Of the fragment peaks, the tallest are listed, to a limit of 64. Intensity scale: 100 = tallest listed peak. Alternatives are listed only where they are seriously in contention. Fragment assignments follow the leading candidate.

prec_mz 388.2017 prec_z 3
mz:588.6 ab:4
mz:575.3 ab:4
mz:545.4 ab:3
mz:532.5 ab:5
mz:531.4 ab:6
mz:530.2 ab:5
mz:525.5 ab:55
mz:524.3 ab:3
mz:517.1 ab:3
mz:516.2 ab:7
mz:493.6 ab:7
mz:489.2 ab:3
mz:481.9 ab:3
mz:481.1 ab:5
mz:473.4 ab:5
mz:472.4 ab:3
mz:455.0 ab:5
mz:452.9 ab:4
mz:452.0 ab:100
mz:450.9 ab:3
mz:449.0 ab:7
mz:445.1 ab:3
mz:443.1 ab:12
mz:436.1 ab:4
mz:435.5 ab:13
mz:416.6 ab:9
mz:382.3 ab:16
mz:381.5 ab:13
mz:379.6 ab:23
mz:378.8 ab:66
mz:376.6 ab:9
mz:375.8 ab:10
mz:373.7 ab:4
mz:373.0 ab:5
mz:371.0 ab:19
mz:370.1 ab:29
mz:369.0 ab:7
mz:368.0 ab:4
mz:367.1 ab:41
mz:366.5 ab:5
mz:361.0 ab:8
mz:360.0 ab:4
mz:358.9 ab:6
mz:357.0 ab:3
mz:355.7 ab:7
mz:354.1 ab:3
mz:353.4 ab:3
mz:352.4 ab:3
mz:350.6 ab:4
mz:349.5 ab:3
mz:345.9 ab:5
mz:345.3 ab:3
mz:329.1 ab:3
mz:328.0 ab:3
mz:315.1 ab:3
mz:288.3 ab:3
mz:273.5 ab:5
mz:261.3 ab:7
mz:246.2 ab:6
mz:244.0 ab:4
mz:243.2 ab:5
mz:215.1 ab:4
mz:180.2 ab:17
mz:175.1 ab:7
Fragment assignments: {"y2 +AR": 246.2, "y3++ +I": 180.2, "y5 +GG": 473.4, "y9++": 452.0, "y10++ +M[Oxidation]": 525.5, "b2 +IM[Oxidation]": 261.3, "b5 +ADK": 575.3, "y8++ or y4": 416.6, "p-H2O+++": 382.3}
Assignment: IM[Oxidation]ADKDGGIAR (98%)
Molecular formula: C47H83N15O17S
Precursor mass error: +1.8 ppm
Matched intensity: 34%
Cleavages seen: 6 of 10
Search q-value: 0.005
Neutral mass: 1161.583 Da
Order taken from the database: A3-K5, A10-R11

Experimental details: Organisms in this study: Bathymodiolus thermophilus and Bathymodiolus azoricus. Sample details: material: gill tissue. The digest was prepared with trypsin. Fragment masses are of low resolution, good to about 0.5 m/z.